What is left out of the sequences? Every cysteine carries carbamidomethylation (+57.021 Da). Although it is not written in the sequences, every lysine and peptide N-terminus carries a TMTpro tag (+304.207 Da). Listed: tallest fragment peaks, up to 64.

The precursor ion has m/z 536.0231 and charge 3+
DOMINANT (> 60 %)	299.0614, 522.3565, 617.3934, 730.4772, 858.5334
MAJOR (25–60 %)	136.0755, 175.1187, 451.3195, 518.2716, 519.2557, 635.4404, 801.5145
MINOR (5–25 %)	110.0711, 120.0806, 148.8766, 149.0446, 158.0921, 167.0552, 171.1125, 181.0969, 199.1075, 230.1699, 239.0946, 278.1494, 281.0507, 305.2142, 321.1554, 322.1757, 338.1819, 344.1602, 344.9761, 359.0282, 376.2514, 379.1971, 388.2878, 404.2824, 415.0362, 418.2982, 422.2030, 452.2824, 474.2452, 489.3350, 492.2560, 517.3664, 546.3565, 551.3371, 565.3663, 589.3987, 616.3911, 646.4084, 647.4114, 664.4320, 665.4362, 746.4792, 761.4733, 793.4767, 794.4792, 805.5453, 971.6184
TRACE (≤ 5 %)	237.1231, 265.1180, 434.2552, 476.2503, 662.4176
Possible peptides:
1) LAGALAGLIAK, very high, 99%
Calculated monoisotopic mass: 1605.0475 Da
Share of listed intensity explained: 45%
Bonds covered: 10 of 10
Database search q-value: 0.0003
Source protein: Dystonin (Dst, Q91ZU6)
Position in protein: 6848-6858
Protein's organism: Mus musculus
Measured neutral mass: 1605.047 Da
Peak labels:
171.1125,int. GL
305.2142,tag ion
418.2982,b1+
451.3195,y1+
489.3350,b2+
522.3565,y2+
546.3565,b3+
589.3987,a4+
617.3934,b4+
635.4404,y3+
730.4772,b5+
801.5145,b6+
805.5453,y5+
858.5334,b7+
971.6184,b8+

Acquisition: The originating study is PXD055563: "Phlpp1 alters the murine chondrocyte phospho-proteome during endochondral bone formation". The sample was sourced from Mus musculus. Protein digestion was performed with trypsin. Tandem mass spectra were obtained on Orbitrap Fusion Lumos.